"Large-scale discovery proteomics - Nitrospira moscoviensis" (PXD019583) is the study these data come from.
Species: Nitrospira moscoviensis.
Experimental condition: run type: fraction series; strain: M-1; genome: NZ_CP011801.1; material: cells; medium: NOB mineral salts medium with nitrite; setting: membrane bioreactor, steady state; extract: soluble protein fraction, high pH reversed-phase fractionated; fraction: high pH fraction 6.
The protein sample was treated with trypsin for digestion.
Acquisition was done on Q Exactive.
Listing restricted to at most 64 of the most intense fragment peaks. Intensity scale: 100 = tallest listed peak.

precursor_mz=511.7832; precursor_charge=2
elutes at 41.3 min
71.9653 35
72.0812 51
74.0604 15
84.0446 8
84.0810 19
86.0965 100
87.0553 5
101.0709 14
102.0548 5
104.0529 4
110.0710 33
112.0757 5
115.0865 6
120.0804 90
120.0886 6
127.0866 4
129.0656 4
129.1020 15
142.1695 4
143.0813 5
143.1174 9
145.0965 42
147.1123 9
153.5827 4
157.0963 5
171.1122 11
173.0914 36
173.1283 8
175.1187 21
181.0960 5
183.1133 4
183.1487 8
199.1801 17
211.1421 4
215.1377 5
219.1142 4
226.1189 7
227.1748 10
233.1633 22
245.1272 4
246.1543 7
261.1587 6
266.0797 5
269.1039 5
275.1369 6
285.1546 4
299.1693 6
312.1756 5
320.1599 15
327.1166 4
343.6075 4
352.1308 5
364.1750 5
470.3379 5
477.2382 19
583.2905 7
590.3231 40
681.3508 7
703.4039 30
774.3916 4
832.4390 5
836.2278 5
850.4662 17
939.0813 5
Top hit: TAFLINTSR
ID confidence: almost certain, 99%
Competing matches: none
Modifications: none
Monoisotopic mass: 1021.5556 Da
Precursor error: -3.7 ppm
Bond coverage: 5 of 8
Protein: 2-oxo-carboxylic acid reductase (Glyoxalate reductase) (2-ketoaldonate reductase) (tiaE, A0A0K2GCF5)
Stretches of unproven order: T1-A2, N6-S8
What each peak is: 74.0604 -> a1+; 86.0965 -> immonium L/I; 87.0553 -> immonium N; 120.0804 -> immonium F; 145.0965 -> a2+; 173.0914 -> b2+; 175.1187 -> y1+; 199.1801 -> int LI-CO; 227.1748 -> int LI; 233.1633 -> int FL-CO; 245.1272 -> y2-NH3+; 261.1587 -> int FL; 320.1599 -> b3+; 477.2382 -> y4+; 590.3231 -> y5+; 703.4039 -> y6+; 850.4662 -> y7+